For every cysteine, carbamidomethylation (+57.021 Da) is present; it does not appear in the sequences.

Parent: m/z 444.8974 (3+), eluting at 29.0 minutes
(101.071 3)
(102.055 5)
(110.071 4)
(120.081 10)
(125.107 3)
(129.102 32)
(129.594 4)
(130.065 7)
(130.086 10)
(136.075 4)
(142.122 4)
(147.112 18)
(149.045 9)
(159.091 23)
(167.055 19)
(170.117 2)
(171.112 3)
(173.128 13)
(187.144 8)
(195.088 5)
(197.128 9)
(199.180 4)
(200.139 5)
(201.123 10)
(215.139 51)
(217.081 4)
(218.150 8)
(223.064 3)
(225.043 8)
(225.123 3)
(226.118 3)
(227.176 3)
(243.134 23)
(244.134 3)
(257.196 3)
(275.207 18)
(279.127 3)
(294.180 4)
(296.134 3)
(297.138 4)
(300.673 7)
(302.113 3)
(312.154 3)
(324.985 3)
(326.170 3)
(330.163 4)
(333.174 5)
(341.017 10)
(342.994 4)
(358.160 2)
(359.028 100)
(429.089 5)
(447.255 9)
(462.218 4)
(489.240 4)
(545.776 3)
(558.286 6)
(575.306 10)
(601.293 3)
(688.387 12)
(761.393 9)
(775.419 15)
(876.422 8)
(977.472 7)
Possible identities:
* IELTDWQGN(deam)KK	confident, 98%
Monoisotopic mass: 1331.6721 Da | Matched intensity: 42% | Source protein: Fibrinogen gamma chain (fgg, A0A1S3RF10) | Residues whose order the peaks leave open: I1-E2, W6-Q7, G8-N9
Matched peaks: 101.071 = imm Q, 102.055 = imm E, 129.102 = y1-H2O+, 129.594 = y2-NH3++, 130.086 = y1-NH3+, 147.112 = y1+, 159.091 = imm W, 215.139 = a2+, 225.123 = b2-H2O+, 243.134 = b2+, 257.196 = y2-H2O+, 275.207 = y2+, 312.154 = int. LTD-H2O, 330.163 = int. LTD, 447.255 = y4+, 489.240 = y8++, 545.776 = y9++, 558.286 = y5-NH3+, 601.293 = y10-H2O++, 761.393 = y6+, 876.422 = y7+, 977.472 = y8+

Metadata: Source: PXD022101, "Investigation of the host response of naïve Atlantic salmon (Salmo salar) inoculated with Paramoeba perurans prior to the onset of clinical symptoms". Derived from Salmo salar. Serum diluted in Tris/SDS buffer, reduced with DTT, FASP clean-up, iodoacetamide alkylation, trypsin digestion, C18 StageTip desalting; 60 min C18 nanoLC gradient, Q Exactive data-dependent top-12 HCD, label-free. Sample conditions: material: blood serum. Protein digestion was performed with trypsin. Fragmentation by HCD; spectra measured on Q Exactive.